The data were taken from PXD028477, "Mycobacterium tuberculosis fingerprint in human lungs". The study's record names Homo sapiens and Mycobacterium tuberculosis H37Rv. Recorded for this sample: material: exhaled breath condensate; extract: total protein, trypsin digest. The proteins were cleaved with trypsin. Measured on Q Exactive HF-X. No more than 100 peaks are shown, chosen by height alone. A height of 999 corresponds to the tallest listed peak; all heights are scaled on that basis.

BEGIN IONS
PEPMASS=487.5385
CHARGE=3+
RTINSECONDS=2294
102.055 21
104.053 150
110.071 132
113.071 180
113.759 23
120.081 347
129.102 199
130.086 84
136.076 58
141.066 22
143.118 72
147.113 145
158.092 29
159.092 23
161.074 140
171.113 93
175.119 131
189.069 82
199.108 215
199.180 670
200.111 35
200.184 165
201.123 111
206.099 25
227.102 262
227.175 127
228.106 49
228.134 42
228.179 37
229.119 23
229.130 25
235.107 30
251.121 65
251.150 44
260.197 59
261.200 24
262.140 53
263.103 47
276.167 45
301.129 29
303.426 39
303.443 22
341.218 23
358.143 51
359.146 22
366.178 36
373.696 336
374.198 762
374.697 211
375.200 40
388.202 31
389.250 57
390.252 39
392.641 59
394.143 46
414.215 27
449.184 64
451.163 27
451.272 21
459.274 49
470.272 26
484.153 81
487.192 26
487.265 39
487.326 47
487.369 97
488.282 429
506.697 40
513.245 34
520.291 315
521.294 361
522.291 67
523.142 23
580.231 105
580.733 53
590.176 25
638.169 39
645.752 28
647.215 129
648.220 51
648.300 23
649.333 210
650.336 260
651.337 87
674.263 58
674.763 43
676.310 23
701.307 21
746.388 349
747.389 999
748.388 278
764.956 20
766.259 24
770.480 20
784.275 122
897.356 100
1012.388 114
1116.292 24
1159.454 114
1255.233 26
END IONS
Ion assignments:
M immonium 104.053
H immonium 110.071
F immonium 120.081
y1-H2O 129.102
y1-NH3 130.086
Y immonium 136.076
a2 143.118
y1 147.113
b2 171.113
y2 262.140
internal-DLH 366.178
y5(2+) 392.641
internal-MFD 394.143
internal-LHY 414.215
y6(2+) 449.184
internal-GMFD 451.163
y3 484.153
y7(2+) 506.697
internal-FDLH 513.245
internal-HYC[Cysteinyl] 523.142
y8(2+) 580.231
y8(2+) 13C 580.733
internal-HYC[Cysteinyl]D 638.169
y9(2+) 645.752
y4 647.215
y4 13C 648.220
y10(2+) 674.263
y10(2+) 13C 674.763
y5-H2O 766.259
y5 784.275
y6 897.356
y7 1012.388
y8 1159.454
Match: LGMFDLHYC[Cysteinyl]DK, probability 90%
PTMs: cysteinylation on C9
Share of listed intensity explained: 25%
Backbone bonds with an ion: 10 of 10
From protein: Alpha-1-antiproteinase (SERPINA1, P34955)
Protein's organism: Bos taurus
Observed mass: 1459.594 Da
Residues whose order the peaks leave open: none